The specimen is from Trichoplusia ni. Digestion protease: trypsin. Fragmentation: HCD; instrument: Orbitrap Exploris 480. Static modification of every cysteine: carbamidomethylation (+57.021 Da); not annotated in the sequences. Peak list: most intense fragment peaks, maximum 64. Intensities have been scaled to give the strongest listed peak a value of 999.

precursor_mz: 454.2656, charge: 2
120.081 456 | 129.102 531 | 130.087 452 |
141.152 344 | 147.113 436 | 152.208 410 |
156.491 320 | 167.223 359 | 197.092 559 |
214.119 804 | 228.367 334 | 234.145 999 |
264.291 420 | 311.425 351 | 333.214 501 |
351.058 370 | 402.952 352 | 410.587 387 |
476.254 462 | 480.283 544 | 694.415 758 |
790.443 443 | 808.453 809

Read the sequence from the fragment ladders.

Precursor at m/z 454.2656 and 2+, hence neutral mass 906.517 Da.

From a start of water plus a proton (19.018), the y ions read from the C-terminal end:
y1 147.113: +128.095 = K
y2 234.145: +87.032 = S
y3 333.214: +99.069 = V
y4 480.283: +147.069 = F
y6 694.415: +214.132 = maybe L/I + T; order not shown
y7 808.453: +114.038 = N
The gap from the last y ion to the whole peptide (MH+) is 99.07, which corresponds to V

Sequence with mass gaps: VN[214.132]FVSK.

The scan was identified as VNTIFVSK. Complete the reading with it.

214.132 = TI (calculated 214.132)
Calculated mass 906.517 Da; observed 906.517 Da.

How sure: high
Annotation: 120.08: F immonium, 129.10: y1-H2O, 130.09: y1-NH3, 147.11: y1, 197.09: b2-NH3, 214.12: b2, 234.15: y2, 333.21: y3, 476.25: NTIF internal, 480.28: y4, 694.42: y6, 790.44: y7-H2O, 808.45: y7